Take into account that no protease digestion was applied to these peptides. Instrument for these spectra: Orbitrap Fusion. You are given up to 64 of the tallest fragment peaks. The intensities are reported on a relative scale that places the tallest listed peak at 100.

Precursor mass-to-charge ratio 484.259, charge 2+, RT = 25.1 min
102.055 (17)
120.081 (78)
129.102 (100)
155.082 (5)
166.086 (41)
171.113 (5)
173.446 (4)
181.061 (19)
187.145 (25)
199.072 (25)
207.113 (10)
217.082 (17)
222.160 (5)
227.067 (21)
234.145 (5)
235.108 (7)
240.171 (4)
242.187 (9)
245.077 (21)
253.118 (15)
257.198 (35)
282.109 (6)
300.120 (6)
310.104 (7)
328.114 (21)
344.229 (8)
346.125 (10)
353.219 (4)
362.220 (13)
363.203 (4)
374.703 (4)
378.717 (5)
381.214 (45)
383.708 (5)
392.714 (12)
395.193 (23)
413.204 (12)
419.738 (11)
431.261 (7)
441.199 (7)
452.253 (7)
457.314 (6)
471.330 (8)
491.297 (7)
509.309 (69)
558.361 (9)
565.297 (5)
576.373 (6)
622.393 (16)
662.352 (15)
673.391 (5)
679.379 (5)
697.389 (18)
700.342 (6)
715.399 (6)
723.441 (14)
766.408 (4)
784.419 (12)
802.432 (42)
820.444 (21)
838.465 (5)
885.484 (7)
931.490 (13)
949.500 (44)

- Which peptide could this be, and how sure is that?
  {"EDTIKKSF": "99%"}

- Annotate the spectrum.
  a1 at 102.055, imm. F at 120.081, y1 at 166.086, a2 at 217.082, b2-H2O at 227.067, y2-H2O at 235.108, internal IK at 242.187, b2 at 245.077, y2 at 253.118, internal KK at 257.198, b3-H2O at 328.114, internal KKS at 344.229, b3 at 346.125, y6-H2O++ at 353.219, y6++ at 362.220, y3-H2O at 363.203, y3 at 381.214, b7-H2O++ at 392.714, y7++ at 419.738, b4-H2O at 441.199, internal IKKS at 457.314, internal TIKK at 471.330, y4-H2O at 491.297, y4 at 509.309, y5 at 622.393, b6-H2O at 697.389, b6 at 715.399, y6 at 723.441, b7-H2O at 784.419, b7 at 802.432, y7 at 838.465